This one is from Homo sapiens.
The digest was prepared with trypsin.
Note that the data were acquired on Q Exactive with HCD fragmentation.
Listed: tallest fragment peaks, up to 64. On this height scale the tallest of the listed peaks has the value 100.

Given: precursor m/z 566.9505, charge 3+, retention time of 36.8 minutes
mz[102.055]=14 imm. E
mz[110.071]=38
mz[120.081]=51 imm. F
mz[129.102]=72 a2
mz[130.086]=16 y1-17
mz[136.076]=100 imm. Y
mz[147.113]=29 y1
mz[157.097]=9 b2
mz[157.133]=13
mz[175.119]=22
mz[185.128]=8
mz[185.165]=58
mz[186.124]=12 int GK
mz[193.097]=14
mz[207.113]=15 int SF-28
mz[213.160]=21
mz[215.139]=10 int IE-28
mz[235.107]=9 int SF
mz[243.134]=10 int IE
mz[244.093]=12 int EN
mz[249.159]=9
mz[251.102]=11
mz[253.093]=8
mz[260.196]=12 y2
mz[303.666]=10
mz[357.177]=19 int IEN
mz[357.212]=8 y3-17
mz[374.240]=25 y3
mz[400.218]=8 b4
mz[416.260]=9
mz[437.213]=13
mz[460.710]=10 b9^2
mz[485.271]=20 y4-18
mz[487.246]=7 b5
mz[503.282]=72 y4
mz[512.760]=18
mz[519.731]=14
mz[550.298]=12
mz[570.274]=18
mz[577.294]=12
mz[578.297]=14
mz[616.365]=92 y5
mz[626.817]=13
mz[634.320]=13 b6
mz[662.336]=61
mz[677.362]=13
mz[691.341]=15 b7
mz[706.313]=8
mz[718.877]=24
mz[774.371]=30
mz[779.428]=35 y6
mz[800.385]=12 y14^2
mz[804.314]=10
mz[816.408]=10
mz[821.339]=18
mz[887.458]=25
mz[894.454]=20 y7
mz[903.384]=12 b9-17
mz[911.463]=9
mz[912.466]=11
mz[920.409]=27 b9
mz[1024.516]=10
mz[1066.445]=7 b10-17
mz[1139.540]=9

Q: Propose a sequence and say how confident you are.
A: VGKDSFGNDYIENLK
Reliability: secure

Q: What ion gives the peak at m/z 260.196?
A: The peak at m/z 260.196 is the ion y2, which here means the last 2 residues (LK), charge 1+.

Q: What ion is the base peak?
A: m/z 136.076 is identified as imm. Y, representing the immonium ion of tyrosine.

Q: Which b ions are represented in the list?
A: b2, b4, b5, b6, b7 and b9.

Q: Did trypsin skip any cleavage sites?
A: 1, after K3.